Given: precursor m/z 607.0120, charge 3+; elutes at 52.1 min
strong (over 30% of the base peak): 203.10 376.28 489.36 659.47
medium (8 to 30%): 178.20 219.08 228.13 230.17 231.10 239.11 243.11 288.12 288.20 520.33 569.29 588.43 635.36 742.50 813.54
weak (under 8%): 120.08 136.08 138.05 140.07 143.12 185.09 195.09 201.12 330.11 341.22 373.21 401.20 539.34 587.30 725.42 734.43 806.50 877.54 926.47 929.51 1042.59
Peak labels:
376.28 → y1 +K[TMT6plex]
489.36 → y2 +I
588.43 → y3 +V
659.47 → y4 +A
806.50 → y5 +M[Oxidation]
877.54 → y6 +A
231.10 → b2 +TE
288.12 → b3 +G
401.20 → b4 +L
587.30 → b6 +SV
742.50 → y5-CH4SO
813.54 → y6-CH4SO
569.29 → b6-H2O
203.10 → a2
373.21 → a4
201.12 → int(LS)
219.08 → int(AM[Oxidation])
228.13 → int(LN)
243.11 → int(NQ)
230.17 → whole tag
Leading candidate: TEGLSVLNQAM[Oxidation]AVIK[TMT6plex]
Assignment confidence: 99%
Formula: C76[13C]4H140N19[15N]O25S; Calculated mass: 1818.0124 Da; Source protein: Eukaryotic translation initiation factor 2 subunit 1 (Eif2s1, Q6ZWX6); Taxon: Mus musculus; Neutral mass: 1818.014 Da; Stretches of unproven order: T1-E2, S5-V6, L7-Q9

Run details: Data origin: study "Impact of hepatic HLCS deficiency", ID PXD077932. Organism of origin: Mus musculus. Conditions of this sample: run type: fraction series; material: liver; genotype: Hlcs floxed; time: 24 h fasted; tmt mix: eGFP-injected control and iCre-injected Hlcs liver knockout; fraction: 2. The digestion used trypsin. Instrument: Orbitrap Fusion Lumos, HCD.